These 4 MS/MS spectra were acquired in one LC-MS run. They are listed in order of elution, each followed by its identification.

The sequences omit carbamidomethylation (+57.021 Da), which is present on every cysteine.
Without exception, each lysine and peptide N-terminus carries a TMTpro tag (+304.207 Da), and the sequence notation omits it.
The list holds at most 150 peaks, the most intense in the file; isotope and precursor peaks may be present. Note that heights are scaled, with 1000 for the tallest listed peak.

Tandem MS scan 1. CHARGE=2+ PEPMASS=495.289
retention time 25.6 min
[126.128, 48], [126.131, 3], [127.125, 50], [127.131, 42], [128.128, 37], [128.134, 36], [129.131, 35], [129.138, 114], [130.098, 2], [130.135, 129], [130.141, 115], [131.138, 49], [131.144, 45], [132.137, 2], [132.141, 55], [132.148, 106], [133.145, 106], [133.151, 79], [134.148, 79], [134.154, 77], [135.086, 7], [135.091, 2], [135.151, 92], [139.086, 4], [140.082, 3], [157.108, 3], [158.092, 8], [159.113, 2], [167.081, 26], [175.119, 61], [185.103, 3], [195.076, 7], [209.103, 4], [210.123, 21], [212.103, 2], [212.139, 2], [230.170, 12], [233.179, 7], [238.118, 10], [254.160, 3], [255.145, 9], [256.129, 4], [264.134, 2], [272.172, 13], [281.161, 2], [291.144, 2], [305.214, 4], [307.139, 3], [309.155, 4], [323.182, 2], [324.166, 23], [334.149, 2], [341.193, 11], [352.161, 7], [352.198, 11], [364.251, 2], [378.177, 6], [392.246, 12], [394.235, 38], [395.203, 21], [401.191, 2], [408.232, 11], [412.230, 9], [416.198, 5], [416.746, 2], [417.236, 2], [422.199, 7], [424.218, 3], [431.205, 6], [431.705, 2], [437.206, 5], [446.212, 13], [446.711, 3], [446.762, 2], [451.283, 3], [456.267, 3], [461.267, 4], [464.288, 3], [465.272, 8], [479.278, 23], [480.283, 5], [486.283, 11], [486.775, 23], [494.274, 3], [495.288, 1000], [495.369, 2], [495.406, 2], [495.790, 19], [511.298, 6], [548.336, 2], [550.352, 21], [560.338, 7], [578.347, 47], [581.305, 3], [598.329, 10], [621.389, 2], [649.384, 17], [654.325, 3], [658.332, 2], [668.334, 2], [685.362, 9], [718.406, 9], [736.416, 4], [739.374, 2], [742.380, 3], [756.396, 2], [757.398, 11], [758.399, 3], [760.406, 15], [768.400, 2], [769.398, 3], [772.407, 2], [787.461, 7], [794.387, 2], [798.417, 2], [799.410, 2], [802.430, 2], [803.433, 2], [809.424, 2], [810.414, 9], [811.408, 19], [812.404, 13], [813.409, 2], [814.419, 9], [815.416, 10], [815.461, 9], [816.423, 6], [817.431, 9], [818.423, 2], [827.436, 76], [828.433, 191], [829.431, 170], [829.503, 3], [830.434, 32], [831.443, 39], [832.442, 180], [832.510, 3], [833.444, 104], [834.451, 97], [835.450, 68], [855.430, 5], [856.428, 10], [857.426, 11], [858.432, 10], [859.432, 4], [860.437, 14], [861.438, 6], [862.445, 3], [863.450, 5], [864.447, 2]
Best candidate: SSVAS(-18.01)PR (fairly high)
Monoisotopic mass: 988.5626 Da
Intensity explained: 65%
Taxon: Homo sapiens
Measured neutral mass: 988.563 Da
Labelled peaks: [(126.13, "reporter"), (126.13, "reporter"), (127.13, "reporter"), (127.13, "reporter"), (128.13, "reporter"), (128.13, "reporter"), (129.13, "reporter"), (129.14, "reporter"), (130.14, "reporter"), (130.14, "reporter"), (131.14, "reporter"), (131.14, "reporter"), (132.14, "reporter"), (132.14, "reporter"), (132.15, "reporter"), (133.15, "reporter"), (133.15, "reporter"), (134.15, "reporter"), (134.15, "reporter"), (135.15, "reporter"), (157.11, "y1-H2O"), (158.09, "y1-NH3"), (175.12, "y1"), (238.12, "internal AS(-18.01)P"), (254.16, "y2-H2O"), (255.15, "y2-NH3"), (272.17, "y2"), (305.21, "cleaved tag"), (323.18, "y3-H2O"), (324.17, "y3-NH3"), (341.19, "y3"), (364.25, "a1"), (392.25, "b1"), (395.20, "y4-NH3"), (412.23, "y4"), (451.28, "a2"), (461.27, "b2-H2O"), (479.28, "b2"), (480.28, "b2 iso1"), (486.28, "precursor-H2O++"), (486.78, "precursor-NH3++"), (495.29, "precursor++"), (495.79, "precursor++ iso1"), (511.30, "y5"), (550.35, "a3"), (560.34, "b3-H2O"), (578.35, "b3"), (581.31, "y6-NH3"), (598.33, "y6"), (621.39, "a4"), (649.38, "b4"), (718.41, "b5"), (787.46, "a6"), (815.46, "b6")]

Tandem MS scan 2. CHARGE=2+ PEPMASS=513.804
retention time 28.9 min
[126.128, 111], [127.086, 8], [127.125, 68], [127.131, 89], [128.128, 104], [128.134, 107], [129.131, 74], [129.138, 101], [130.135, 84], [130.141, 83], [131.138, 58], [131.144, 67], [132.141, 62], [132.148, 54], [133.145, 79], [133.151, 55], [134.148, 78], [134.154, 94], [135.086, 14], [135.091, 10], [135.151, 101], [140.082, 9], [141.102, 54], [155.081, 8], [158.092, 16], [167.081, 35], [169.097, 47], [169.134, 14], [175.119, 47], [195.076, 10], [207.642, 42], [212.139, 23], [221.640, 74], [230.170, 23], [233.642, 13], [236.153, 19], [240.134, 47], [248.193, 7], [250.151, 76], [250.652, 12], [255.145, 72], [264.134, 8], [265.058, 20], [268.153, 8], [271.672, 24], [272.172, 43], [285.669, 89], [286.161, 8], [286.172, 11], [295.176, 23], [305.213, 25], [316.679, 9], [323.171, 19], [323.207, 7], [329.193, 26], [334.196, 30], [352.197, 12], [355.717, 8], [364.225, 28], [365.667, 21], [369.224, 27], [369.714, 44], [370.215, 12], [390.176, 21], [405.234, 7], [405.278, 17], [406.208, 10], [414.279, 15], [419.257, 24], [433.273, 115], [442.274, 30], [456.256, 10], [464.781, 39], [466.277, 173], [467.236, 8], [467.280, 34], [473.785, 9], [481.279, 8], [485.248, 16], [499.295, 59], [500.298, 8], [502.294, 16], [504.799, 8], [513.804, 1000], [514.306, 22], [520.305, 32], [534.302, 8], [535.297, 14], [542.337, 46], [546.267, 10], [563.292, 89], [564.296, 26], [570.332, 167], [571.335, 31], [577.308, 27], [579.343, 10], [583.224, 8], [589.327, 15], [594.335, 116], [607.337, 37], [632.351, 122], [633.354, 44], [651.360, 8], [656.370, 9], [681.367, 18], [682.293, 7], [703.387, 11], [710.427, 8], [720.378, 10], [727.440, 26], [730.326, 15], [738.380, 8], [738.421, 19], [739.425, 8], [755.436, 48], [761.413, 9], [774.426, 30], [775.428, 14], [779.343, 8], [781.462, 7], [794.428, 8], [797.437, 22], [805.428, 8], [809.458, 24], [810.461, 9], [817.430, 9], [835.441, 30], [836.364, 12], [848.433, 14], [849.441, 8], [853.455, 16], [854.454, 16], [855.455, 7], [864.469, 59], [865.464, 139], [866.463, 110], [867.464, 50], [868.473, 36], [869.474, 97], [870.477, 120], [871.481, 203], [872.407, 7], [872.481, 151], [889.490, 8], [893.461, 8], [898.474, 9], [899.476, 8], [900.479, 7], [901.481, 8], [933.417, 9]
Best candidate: QPGS(-18.01)VPR (fairly high)
Monoisotopic mass: 1025.5943 Da
Intensity explained: 47%
Taxon: Homo sapiens
Measured neutral mass: 1025.593 Da
Labelled peaks: [(126.13, "reporter"), (127.13, "reporter"), (127.13, "reporter"), (128.13, "reporter"), (128.13, "reporter"), (129.13, "reporter"), (129.14, "reporter"), (130.14, "reporter"), (130.14, "reporter"), (131.14, "reporter"), (131.14, "reporter"), (132.14, "reporter"), (132.15, "reporter"), (133.15, "reporter"), (133.15, "reporter"), (134.15, "reporter"), (134.15, "reporter"), (135.15, "reporter"), (158.09, "y1-NH3"), (175.12, "y1"), (255.15, "y2-NH3"), (272.17, "y2"), (305.21, "cleaved tag"), (323.17, "internal PGS(-18.01)V"), (405.28, "a1"), (433.27, "b1"), (504.80, "precursor-H2O++"), (513.80, "precursor++"), (514.31, "precursor++ iso1"), (577.31, "y6-NH3"), (594.34, "y6"), (656.37, "b4"), (727.44, "a5"), (755.44, "b5")]

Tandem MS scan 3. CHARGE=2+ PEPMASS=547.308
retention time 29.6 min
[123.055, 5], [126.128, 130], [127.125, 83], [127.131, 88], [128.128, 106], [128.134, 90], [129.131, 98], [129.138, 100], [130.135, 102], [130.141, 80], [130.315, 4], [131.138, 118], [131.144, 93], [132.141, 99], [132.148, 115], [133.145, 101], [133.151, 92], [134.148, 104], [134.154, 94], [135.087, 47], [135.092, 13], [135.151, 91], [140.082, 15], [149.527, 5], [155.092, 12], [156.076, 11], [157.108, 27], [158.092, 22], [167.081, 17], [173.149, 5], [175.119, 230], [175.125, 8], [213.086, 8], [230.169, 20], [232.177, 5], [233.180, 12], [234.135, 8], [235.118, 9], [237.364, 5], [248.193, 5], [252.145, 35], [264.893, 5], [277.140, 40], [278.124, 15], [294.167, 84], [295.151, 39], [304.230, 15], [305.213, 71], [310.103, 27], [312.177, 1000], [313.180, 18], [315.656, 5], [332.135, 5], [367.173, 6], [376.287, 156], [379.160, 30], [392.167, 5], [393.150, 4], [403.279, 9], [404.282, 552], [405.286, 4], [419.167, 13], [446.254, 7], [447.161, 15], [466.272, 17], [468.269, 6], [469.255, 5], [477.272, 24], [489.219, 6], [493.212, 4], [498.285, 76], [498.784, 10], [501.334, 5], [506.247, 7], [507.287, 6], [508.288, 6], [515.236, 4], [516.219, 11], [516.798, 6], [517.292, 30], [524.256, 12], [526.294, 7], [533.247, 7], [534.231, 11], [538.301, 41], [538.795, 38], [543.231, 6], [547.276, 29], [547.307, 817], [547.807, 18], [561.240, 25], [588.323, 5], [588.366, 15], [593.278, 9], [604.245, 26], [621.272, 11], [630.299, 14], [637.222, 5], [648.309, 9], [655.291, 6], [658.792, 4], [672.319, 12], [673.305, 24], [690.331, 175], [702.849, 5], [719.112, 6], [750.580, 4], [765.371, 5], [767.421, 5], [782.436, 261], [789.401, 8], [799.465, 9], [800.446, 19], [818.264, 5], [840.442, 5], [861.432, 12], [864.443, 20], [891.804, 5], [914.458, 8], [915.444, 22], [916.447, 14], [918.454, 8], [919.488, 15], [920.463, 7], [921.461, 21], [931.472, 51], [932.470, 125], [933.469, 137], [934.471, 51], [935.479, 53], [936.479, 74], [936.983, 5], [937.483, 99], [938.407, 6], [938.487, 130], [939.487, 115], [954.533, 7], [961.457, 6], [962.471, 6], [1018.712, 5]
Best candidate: VPS(-18.01)PDHR (fairly high)
Monoisotopic mass: 1092.6001 Da
Intensity explained: 75%
Taxon: Homo sapiens
Measured neutral mass: 1092.601 Da
Labelled peaks: [(126.13, "reporter"), (127.13, "reporter"), (127.13, "reporter"), (128.13, "reporter"), (128.13, "reporter"), (129.13, "reporter"), (129.14, "reporter"), (130.14, "reporter"), (130.14, "reporter"), (131.14, "reporter"), (131.14, "reporter"), (132.14, "reporter"), (132.15, "reporter"), (133.15, "reporter"), (133.15, "reporter"), (134.15, "reporter"), (134.15, "reporter"), (135.15, "reporter"), (157.11, "y1-H2O"), (158.09, "y1-NH3"), (167.08, "internal PS(-18.01)"), (175.12, "y1"), (213.09, "internal PD"), (294.17, "y2-H2O"), (295.15, "y2-NH3"), (305.21, "cleaved tag"), (312.18, "y2"), (313.18, "y2 iso1"), (376.29, "a1"), (379.16, "internal PS(-18.01)PD"), (404.28, "b1"), (405.29, "b1 iso1"), (419.17, "internal S(-18.01)PDH"), (501.33, "b2"), (506.25, "y4-H2O"), (516.22, "internal PS(-18.01)PDH"), (524.26, "y4"), (538.30, "precursor-H2O++"), (538.80, "precursor-NH3++"), (547.31, "precursor++"), (547.81, "precursor++ iso1"), (593.28, "y5"), (672.32, "y6-H2O"), (673.31, "y6-NH3"), (690.33, "y6"), (782.44, "b5"), (919.49, "b6")]

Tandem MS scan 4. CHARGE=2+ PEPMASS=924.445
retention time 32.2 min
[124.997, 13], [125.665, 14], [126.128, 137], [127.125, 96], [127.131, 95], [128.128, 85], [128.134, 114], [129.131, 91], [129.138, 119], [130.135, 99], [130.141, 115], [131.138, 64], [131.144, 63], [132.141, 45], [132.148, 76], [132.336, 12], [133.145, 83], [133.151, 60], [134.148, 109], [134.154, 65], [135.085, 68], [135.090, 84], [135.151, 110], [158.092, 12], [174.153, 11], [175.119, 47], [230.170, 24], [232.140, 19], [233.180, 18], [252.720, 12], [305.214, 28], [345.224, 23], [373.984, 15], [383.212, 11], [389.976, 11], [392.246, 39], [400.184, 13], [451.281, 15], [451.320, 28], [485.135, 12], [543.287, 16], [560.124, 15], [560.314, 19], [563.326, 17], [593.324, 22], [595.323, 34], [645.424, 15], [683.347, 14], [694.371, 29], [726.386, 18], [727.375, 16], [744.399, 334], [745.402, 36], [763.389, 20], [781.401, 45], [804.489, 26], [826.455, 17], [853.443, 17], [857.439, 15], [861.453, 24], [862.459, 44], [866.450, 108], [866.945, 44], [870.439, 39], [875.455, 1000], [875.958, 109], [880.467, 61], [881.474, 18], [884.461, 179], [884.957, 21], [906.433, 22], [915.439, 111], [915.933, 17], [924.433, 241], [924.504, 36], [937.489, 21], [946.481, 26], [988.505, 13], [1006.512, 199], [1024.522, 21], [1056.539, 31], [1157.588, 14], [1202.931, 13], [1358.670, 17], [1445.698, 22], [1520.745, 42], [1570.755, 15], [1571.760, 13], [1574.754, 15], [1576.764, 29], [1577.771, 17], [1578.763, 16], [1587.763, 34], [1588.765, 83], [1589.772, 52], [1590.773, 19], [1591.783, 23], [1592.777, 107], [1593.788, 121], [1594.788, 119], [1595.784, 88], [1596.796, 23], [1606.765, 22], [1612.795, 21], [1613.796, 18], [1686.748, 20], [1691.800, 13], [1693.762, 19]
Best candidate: SSNTSVGS(+79.97)PSNTIGR (high)
Monoisotopic mass: 1846.8747 Da
Intensity explained: 65%
Taxon: Homo sapiens
Measured neutral mass: 1846.875 Da
Labelled peaks: [(126.13, "reporter"), (127.13, "reporter"), (127.13, "reporter"), (128.13, "reporter"), (128.13, "reporter"), (129.13, "reporter"), (129.14, "reporter"), (130.14, "reporter"), (130.14, "reporter"), (131.14, "reporter"), (131.14, "reporter"), (132.14, "reporter"), (132.15, "reporter"), (133.15, "reporter"), (133.15, "reporter"), (134.15, "reporter"), (134.15, "reporter"), (135.15, "reporter"), (158.09, "y1-NH3"), (175.12, "y1"), (232.14, "y2"), (305.21, "cleaved tag"), (345.22, "y3"), (392.25, "b1"), (400.18, "internal PSNT"), (451.28, "a2"), (543.29, "y5-NH3"), (560.31, "y5"), (593.32, "b3"), (694.37, "b4"), (726.39, "y7-H2O"), (727.38, "y7-NH3"), (744.40, "y7"), (745.40, "y7 iso1"), (763.39, "b5-H2O"), (781.40, "b5"), (862.46, "b6-H2O"), (870.44, "y9-H3PO4"), (875.46, "precursor-H3PO4++"), (875.96, "precursor-H3PO4++ iso1"), (880.47, "b6"), (881.47, "b6 iso1"), (915.44, "precursor-H2O++"), (915.93, "precursor-H2O++ iso1"), (937.49, "b7"), (1006.51, "b8-H3PO4"), (1056.54, "y11-H3PO4"), (1157.59, "y12-H3PO4"), (1358.67, "y14-H3PO4")]

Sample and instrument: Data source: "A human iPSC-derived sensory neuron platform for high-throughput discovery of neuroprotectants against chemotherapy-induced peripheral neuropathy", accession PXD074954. Taxonomy: Homo sapiens. Digestion enzyme: trypsin. Acquisition details: instrument Orbitrap Ascend, fragmentation HCD.